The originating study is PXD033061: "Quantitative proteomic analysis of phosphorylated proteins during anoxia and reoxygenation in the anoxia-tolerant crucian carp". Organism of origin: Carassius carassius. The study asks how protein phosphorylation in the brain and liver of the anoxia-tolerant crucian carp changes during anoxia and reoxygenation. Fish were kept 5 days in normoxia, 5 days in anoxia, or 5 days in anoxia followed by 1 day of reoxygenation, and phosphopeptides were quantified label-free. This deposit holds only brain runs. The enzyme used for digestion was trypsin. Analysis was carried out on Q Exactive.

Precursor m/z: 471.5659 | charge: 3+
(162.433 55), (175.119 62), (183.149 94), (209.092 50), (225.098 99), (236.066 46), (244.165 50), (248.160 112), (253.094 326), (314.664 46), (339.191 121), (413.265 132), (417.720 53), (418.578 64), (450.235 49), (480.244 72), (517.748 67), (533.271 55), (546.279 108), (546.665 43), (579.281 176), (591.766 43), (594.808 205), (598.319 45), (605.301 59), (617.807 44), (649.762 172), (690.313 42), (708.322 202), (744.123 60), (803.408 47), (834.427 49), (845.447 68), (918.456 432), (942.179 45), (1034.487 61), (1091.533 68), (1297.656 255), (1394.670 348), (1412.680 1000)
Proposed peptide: DHNKPLEEAMTK - confident, 99%
Molecular formula: C59H97N17O21S
Monoisotopic mass: 1411.6766 Da
Error: -0.5 ppm
Intensity explained: 55%
From protein: Inosine-5'-monophosphate dehydrogenase (LOC113063234, A0A6P6LXS1)
Neutral mass: 1411.676 Da
Annotation: 225.098: a(2) | 248.160: y(2) | 253.094: b(2) | 450.235: y(4) | 517.748: b(9)++ | 579.281: y(5) | 690.313: y(6)-H2O | 708.322: y(6) | 918.456: y(8) | 1034.487: b(9) | 1297.656: y(11) | 1412.680: prec